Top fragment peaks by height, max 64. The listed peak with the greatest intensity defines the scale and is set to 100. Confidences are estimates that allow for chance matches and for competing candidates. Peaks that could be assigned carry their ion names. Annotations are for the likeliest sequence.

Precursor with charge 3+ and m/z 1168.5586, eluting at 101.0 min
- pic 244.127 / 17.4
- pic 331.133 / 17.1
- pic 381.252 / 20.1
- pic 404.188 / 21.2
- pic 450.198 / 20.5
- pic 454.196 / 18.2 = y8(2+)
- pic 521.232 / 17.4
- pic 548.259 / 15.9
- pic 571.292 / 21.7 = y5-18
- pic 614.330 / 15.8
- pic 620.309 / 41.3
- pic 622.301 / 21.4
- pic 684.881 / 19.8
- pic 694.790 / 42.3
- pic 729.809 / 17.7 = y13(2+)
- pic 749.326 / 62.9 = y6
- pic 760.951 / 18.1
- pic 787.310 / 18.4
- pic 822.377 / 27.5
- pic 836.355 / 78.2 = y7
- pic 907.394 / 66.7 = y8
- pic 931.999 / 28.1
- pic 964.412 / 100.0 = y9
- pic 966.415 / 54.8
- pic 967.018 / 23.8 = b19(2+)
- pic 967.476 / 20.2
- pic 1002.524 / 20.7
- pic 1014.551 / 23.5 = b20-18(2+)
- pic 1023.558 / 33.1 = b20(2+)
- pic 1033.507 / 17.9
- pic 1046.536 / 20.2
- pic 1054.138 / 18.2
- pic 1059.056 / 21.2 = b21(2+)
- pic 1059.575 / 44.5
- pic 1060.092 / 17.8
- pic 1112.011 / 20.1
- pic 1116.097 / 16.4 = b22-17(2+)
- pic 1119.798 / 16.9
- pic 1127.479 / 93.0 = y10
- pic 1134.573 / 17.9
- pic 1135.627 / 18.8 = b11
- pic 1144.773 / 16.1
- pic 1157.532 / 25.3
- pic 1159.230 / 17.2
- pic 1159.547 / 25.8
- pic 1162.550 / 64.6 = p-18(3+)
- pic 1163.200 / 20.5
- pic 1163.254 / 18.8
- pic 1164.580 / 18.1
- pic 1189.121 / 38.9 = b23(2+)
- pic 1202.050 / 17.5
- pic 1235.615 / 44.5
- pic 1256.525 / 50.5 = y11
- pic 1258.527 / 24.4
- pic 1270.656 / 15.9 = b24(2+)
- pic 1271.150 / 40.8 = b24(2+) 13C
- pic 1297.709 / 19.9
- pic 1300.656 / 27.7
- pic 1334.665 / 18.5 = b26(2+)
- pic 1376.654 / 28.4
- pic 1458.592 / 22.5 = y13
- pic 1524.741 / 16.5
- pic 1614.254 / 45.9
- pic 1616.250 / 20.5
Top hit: ILGVHMINSVAGELINEAALAMEYGASC(+57.02)EDVAR - 0.90
PTMs: carbamidomethylation on C28
Molecular formula: C149H243N41O50S3
Monoisotopic mass: 3502.6895 Da
Precursor mass error: -10.1 ppm
Explained intensity: 45%
Backbone bonds with an ion: 10 of 32
Order not shown by the fragments: I1-A11, G12-A19, C28-R33

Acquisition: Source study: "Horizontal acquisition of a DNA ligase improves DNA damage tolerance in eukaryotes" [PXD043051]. The sample was sourced from Adineta vaga. Conditions of this sample: material: whole animal soluble protein extract. Protein cleavage by trypsin. Spectrometer: timsTOF Pro.